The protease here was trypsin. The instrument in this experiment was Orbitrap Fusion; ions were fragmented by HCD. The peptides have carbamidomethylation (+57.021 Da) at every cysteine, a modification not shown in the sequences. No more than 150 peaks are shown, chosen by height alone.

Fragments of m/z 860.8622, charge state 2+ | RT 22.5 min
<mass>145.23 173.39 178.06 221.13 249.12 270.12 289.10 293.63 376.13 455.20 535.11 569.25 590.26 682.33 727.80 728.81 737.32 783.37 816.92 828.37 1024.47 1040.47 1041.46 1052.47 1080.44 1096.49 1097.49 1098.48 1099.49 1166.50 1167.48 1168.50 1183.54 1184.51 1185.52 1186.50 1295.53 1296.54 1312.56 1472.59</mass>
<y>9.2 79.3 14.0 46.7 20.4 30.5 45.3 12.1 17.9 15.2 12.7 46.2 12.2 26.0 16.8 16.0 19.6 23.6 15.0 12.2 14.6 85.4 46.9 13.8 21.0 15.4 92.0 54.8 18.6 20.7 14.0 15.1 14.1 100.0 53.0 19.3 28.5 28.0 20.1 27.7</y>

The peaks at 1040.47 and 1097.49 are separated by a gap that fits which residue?
A difference of 57.02 is observed; it matches glycine (G), residue mass 57.02.

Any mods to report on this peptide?
None.

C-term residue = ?
Residue: asparagine (N).

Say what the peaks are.
270.12 -> y2, 455.20 -> y4, 569.25 -> y5, 682.33 -> y6, 783.37 -> y7, 1040.47 -> y9, 1097.49 -> y10, 1184.51 -> y11, 1312.56 -> y12, 1472.59 -> y13, 249.12 -> b2, 1080.44 -> y10-NH3, 1166.50 -> y11-H2O, 1167.48 -> y11-NH3, 1295.53 -> y12-NH3, 727.80 -> y13-H2O++, 221.13 -> a2, 289.10 -> int. CQ, 376.13 -> int. CQS, 1041.46 -> y9 isotope, 1185.52 -> y11 isotope, 1296.54 -> y12-NH3 isotope

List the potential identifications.
TFCQSGPCTINNAHN
Chance of being right: 99%
Alternatives: none